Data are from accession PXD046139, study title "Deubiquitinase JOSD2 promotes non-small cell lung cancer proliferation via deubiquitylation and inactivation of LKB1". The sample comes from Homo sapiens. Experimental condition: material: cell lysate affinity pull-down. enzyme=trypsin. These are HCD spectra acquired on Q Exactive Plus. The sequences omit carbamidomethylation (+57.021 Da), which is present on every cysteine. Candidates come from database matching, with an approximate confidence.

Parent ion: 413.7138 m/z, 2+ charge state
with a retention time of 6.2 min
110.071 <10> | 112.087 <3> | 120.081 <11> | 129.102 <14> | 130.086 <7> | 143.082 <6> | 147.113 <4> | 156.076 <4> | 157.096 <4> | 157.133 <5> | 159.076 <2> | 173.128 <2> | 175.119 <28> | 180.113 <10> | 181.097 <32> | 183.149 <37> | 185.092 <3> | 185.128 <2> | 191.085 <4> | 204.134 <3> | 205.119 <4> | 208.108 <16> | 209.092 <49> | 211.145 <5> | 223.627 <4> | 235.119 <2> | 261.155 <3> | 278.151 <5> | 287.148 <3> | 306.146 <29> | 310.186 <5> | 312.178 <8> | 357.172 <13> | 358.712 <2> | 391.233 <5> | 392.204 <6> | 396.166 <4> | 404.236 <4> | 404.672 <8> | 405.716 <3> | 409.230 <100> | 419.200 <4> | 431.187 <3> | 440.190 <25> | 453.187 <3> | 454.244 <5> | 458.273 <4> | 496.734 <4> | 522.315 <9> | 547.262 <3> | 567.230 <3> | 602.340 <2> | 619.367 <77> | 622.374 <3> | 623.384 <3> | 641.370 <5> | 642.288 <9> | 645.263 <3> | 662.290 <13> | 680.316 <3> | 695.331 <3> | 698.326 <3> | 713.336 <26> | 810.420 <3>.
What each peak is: y1 = 147.113, y2 = 204.134, y3 = 261.155, y7 = 713.336, y7^2 = 357.172, b2 = 185.128, b4 = 419.200, b7 = 680.316, y1-18 = 129.102, y1-17 = 130.086, y7-18 = 695.331, a2 = 157.133, imm H = 110.071, imm F = 120.081
Candidates, best first:
#1 LAD[Dehydrated]HFGGK - 75%
Observed mass: 825.413 Da